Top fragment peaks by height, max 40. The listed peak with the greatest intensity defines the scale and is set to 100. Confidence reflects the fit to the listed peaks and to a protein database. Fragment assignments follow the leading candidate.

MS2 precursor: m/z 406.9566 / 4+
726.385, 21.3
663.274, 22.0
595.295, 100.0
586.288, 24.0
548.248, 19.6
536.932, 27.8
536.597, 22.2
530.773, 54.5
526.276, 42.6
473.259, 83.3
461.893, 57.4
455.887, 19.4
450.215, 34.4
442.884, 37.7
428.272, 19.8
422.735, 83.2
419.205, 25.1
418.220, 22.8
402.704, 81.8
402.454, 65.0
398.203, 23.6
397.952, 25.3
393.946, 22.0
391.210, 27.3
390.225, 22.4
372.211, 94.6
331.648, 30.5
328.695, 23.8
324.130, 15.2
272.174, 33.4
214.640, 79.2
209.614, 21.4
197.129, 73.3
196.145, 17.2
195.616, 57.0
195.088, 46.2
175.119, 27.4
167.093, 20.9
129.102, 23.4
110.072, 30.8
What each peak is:
| m/z | ion |
|---|---|
| 175.12 | y1 +R |
| 272.17 | y2 +P |
| 428.27 | y3 +R |
| 214.64 | y3(2+) |
| 328.70 | y5(2+) +LD |
| 372.21 | y6(2+) +S |
| 422.74 | y7(2+) +T |
| 473.26 | y8(2+) +T |
| 530.77 | y9(2+) +D |
| 595.30 | y10(2+) +E |
| 442.88 | y11(3+) +H |
| 461.89 | y12(3+) +G |
| 526.28 | y4-17 |
| 726.39 | y6-17 |
| 586.29 | y10-18(2+) |
| 418.22 | b4-18 |
| 419.21 | b4-17 |
| 209.61 | b4-18(2+) |
| 548.25 | b5-17 |
| 663.27 | b6-17 |
| 331.65 | b6-18(2+) |
| 402.45 | precursor-18(4+) |
| 402.70 | precursor-17(4+) |
| 167.09 | int(GH-28) |
| 195.09 | int(GH) |
| 324.13 | int(GHE) |
| 110.07 | immonium H |
Peptide: QLGHEDTTSLDRPR, confident
Modified residues: none; Elemental formula: C66H109N23O25; Monoisotopic mass: 1623.7965 Da; Error: +0.5 ppm; Protein: RCC1 domain-containing protein 1 (RCCD1, A6NED2); Location: 331-344; Observed mass: 1623.797 Da; Order not shown by the fragments: Q1-L2, L10-D11

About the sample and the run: The analysed material came from Homo sapiens. Fragmented using HCD.